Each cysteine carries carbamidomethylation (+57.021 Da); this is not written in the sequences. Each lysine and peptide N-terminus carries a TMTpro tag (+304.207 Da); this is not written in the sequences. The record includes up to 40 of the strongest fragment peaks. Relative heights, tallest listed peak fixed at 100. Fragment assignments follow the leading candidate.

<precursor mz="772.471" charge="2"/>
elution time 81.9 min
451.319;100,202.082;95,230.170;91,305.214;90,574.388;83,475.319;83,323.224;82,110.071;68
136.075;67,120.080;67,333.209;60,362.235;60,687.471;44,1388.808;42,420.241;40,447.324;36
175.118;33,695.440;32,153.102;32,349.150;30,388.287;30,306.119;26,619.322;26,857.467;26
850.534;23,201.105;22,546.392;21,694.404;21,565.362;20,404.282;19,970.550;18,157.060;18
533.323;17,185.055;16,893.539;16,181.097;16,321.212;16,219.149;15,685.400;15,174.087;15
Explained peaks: [(451.319, "y1+"), (305.214, "intact tag"), (574.388, "b3+"), (475.319, "b2+"), (136.075, "imm(Y)"), (362.235, "b1+"), (687.471, "b4+"), (447.324, "a2+"), (857.467, "y4+"), (850.534, "b5+"), (546.392, "a3+"), (694.404, "y3+"), (565.362, "y2+"), (970.550, "y5+")]
Interpretation: GLVLYENK
Posterior probability: 0.99
Matched intensity: 42%; Backbone bonds with an ion: 7 of 7; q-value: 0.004; Source protein: Protein Niban 2 (Niban2, Q8R1F1); Location: 97-104; Taxon: Mus musculus; Observed mass: 1542.927 Da

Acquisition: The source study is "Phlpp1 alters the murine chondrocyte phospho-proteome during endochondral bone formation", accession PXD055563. Sample source (organism): Mus musculus. The sample: material: chondrocytes; extract: total protein (unenriched); fraction: 01. Cleaved with trypsin. These spectra were measured on Orbitrap Fusion Lumos.